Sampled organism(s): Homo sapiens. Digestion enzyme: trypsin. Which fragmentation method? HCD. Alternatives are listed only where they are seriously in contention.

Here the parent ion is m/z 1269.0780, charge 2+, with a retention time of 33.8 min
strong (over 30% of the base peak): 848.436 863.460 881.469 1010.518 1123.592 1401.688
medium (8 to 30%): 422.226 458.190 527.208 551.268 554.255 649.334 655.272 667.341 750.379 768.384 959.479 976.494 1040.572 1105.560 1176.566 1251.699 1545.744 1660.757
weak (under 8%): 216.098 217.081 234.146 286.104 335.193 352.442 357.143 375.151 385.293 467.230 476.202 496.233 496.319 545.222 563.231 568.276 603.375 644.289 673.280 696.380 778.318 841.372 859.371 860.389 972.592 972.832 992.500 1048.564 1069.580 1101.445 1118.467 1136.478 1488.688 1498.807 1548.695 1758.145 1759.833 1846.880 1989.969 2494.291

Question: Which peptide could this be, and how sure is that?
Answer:
#1 DTSATSQSVN[+0.9840]GSPQAEQPSLESTSK (prob. 0.99)

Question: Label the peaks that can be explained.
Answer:
mz,ion
216.098,internal SQ
217.081,b(2)
234.146,y(2)
286.104,b(3)-H2O
335.193,y(3)
357.143,b(4)-H2O
375.151,b(4)
422.226,y(4)
458.190,b(5)-H2O
476.202,b(5)
545.222,b(6)-H2O
551.268,y(5)
554.255,internal PQAEQ
563.231,b(6)
673.280,b(7)-H2O
778.318,b(8)
848.436,y(8)
859.371,b(9)-H2O
959.479,y(9)-NH3
976.494,y(9)
1118.467,b(12)-H2O
1136.478,b(12)
1176.566,y(11)
1401.688,y(13)
1545.744,y(15)
1660.757,y(16)
1759.833,y(17)
1846.880,y(18)

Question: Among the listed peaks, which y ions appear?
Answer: y2, y3, y4, y5, y8, y9, y11, y13, y15, y16, y17 and y18.

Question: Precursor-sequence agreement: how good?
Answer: With a calculated m/z of 1269.0779, the error comes to +0.1 ppm.

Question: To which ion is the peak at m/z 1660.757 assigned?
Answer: The identity of the m/z 1660.757 peak is y(16): the last 16 residues (NGSPQAEQPSLESTSK), charge 1+.

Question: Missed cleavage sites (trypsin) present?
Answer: None.